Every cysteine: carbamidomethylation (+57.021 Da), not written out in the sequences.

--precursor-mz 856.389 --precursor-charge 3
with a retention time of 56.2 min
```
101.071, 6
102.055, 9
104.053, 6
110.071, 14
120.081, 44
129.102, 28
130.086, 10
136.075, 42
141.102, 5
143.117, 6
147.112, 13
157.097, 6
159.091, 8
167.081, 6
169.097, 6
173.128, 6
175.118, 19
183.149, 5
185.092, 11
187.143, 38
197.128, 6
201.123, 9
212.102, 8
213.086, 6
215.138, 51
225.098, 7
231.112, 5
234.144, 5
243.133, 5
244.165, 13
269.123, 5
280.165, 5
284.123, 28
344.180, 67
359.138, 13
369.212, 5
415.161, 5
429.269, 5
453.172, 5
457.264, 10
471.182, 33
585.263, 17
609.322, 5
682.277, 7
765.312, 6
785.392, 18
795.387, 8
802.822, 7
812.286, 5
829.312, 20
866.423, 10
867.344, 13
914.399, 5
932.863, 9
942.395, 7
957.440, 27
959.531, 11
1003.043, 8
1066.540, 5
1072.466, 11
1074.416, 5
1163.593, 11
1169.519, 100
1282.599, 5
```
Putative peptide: TLEIPGNSDPNM(ox)IPDGDFNSYVR, probability 0.90
Calculated mass: 2566.1646 Da | Explained intensity: 62% | Bond coverage: 9 of 22
Marked peaks: 1169.519 y10 | 344.180 b3 | 215.138 b2 | 120.081 Imm-F | 136.075 Imm-Y | 187.143 a2 | 471.182 internal PGNSD | 957.440 y8 | 175.118 y1 | 785.392 y6 | 585.263 y10^2 | 359.138 internal PNM(ox) | 1072.466 y9 | 185.092 internal DP-CO | 457.264 b4 | 102.055 Imm-E | 795.387 b8-NH3 | 212.102 internal PN | 197.128 b2-H2O | 104.053 Imm-M | 213.086 internal DP | 1282.599 y11 | 243.133 internal LE | 269.123 internal PGN | 429.269 a4

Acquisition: Organisms in this study: Homo sapiens and Mycobacterium tuberculosis H37Rv. Conditions of this sample: material: exhaled breath condensate; extract: total protein, trypsin digest. The peptides come from proteins digested with trypsin. MS instrument: Q Exactive HF-X.